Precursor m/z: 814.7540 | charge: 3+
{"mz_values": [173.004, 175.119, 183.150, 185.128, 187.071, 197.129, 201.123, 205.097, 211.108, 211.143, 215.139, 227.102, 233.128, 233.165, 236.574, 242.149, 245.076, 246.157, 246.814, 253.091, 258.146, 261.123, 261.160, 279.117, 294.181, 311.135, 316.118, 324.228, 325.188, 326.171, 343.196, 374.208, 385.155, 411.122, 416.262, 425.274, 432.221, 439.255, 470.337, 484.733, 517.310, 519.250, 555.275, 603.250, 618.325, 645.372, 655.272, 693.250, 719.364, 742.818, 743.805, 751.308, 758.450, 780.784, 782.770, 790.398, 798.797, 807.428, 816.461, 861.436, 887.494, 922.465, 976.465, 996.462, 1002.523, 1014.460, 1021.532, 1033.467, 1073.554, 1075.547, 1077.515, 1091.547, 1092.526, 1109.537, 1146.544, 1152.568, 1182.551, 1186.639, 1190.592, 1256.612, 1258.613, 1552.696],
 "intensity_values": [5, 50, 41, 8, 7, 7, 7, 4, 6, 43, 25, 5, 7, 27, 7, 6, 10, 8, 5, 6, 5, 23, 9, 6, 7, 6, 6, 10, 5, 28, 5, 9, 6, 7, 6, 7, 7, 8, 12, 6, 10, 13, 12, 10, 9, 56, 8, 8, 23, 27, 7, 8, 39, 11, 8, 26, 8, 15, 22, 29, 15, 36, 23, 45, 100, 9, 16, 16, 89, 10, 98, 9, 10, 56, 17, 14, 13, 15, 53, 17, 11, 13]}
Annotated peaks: 175.119: y1; 215.139: a2; 242.149: internal GLA; 246.157: y2; 325.188: internal IQT-H2O; 343.196: internal IQT; 385.155: b3-H2O; 416.262: y4; 517.310: y5; 555.275: b9^2; 645.372: y6; 758.450: y7; 887.494: y8; 996.462: b8; 1002.523: y9; 1073.554: y10; 1092.526: b9-NH3; 1109.537: b9; 1186.639: y11; 1256.612: b10
Call: ELC(+57.02)TQHQVLFIADEIQTGLAR (confidence 0.99)
Modifications: carbamidomethylation on C3
Calculated monoisotopic mass: 2441.2373 Da
Explained intensity: 38%
Bond coverage: 12 of 20
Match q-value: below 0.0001
Observed mass: 2441.240 Da

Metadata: The sample is from Ovis aries. Sample details: material: primary lymphatic muscle cells (cultured); medium: DMEM high glucose with 10% fetal bovine serum; pooling: cells pooled from three sheep by leg of origin. Digestion of the proteins employed trypsin. Instrument | Q Exactive.